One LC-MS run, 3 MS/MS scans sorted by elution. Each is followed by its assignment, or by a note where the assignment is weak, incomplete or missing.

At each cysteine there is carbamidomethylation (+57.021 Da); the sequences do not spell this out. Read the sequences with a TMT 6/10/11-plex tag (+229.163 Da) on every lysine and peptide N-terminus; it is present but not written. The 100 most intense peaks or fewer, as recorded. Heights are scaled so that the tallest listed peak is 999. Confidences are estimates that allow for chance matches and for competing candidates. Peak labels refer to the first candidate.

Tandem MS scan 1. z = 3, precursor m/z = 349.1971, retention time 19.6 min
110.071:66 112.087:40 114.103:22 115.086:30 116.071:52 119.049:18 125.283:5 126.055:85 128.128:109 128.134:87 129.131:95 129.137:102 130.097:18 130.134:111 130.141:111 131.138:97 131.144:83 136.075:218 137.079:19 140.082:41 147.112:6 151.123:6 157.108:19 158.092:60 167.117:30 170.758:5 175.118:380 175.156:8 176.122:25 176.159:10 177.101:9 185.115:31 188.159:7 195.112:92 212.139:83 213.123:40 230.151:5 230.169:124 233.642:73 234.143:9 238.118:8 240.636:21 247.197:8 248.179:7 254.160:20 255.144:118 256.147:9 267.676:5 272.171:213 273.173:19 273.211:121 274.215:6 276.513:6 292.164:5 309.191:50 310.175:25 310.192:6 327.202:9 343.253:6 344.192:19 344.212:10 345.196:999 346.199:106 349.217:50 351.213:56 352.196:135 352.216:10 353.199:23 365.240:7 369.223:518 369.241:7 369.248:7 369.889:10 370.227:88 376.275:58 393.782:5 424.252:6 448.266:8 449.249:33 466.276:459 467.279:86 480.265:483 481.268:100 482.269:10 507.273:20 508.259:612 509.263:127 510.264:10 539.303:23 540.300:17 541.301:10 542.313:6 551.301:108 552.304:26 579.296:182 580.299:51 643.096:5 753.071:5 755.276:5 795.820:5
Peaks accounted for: 112.09 [imm. R-NH3], 128.13 [tag reporter], 128.13 [tag reporter], 129.13 [tag reporter], 129.14 [tag reporter], 130.13 [tag reporter], 130.14 [tag reporter], 131.14 [tag reporter], 131.14 [tag reporter], 136.08 [imm. Y], 137.08 [imm. Y M+1], 157.11 [y1-H2O+], 158.09 [y1-NH3+], 167.12 [internal-PP-CO], 175.12 [y1+], 176.12 [y1+ M+1], 185.12 [y3++], 195.11 [internal-PP], 230.17 [cleaved tag], 233.64 [y4++], 234.14 [y4++ M+1], 254.16 [y2-H2O+], 255.14 [y2-NH3+], 256.15 [y2-NH3+ M+1], 272.17 [y2+], 273.17 [y2+ M+1], 292.16 [internal-PPP], 345.20 [b1+], 346.20 [b1+ M+1], 351.21 [y3-H2O+], 352.20 [y3-NH3+], 352.22 [y3-H2O+ M+1], 353.20 [y3-NH3+ M+1], 369.22 [y3+], 448.27 [y4-H2O+], 449.25 [y4-NH3+], 466.28 [y4+], 467.28 [y4+ M+1], 480.27 [a2+], 481.27 [a2+ M+1], 482.27 [a2+ M+2], 508.26 [b2+], 509.26 [b2+ M+1], 510.26 [b2+ M+2], 551.30 [a3+], 552.30 [a3+ M+1], 579.30 [b3+], 580.30 [b3+ M+1]
Proposed sequence: DYAPPPR isolated at M+1 (confidence 90%)
Mods: only the fixed ones
Explained intensity: 85%
Backbone bonds with an ion: 6 of 6
Residues the ladder does not order: none

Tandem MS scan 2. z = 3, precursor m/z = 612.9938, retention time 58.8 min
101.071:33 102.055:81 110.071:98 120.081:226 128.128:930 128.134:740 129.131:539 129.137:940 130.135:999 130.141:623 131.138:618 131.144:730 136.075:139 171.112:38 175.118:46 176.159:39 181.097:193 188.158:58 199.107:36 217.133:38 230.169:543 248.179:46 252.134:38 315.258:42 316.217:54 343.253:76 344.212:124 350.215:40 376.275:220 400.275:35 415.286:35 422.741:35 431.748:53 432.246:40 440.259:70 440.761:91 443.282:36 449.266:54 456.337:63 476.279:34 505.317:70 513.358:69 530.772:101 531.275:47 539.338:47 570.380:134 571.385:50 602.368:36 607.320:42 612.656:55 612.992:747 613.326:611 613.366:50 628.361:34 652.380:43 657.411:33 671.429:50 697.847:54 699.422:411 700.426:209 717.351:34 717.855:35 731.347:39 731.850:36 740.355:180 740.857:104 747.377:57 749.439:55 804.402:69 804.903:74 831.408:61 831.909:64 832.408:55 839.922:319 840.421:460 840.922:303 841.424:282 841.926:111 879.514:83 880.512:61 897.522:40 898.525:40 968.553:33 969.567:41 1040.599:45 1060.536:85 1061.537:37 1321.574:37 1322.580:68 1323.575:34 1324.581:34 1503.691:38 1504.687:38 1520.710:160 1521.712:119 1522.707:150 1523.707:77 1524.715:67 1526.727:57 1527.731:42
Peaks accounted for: nothing assigned
Proposed sequence: unidentified

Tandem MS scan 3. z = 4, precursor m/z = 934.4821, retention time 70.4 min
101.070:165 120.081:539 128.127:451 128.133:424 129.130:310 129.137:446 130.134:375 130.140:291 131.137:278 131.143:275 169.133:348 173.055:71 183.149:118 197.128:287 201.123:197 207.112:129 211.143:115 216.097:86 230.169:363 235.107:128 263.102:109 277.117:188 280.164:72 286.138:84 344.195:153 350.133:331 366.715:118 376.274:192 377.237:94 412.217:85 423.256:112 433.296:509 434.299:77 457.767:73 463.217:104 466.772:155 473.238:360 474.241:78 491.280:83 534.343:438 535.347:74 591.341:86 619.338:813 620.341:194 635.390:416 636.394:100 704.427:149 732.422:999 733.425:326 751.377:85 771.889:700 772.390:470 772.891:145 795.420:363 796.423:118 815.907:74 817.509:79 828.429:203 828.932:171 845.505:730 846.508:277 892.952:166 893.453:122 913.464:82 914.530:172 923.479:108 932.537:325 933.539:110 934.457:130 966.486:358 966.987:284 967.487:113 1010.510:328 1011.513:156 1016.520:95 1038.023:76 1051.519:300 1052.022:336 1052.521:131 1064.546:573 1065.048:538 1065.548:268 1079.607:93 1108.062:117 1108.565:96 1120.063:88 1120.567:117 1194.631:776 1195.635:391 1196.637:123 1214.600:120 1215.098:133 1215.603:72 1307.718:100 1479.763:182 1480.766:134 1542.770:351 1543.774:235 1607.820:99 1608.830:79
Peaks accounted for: nothing assigned
Proposed sequence: no reliable match

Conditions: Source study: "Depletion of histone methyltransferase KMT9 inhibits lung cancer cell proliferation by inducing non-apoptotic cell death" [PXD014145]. Taxonomy: Homo sapiens. The study asks what the histone methyltransferase KMT9 does in lung cancer cells. A549 lung adenocarcinoma cells were transfected with control siRNA or siRNA against KMT9alpha (4 replicates each), and proteomes were compared by TMT multiplexing alongside RNA-Seq and functional assays. Cells lysed in RapiGest/HEPES, reduced (DTT), alkylated (iodoacetamide), two-step trypsin digestion, iST desalting, TMT-10plex labelling, high-pH reversed-phase fractionation; nanoLC C18 on Q Exactive Plus, DDA top-10. Sample details: strain: A549; material: cells; time: 3 days after transfection; medium: DMEM with 10% fetal calf serum; mixed conditions: siControl and siKMT9alpha knock-down, 4 replicates each. Enzyme: trypsin. The experiment used HCD for fragmentation.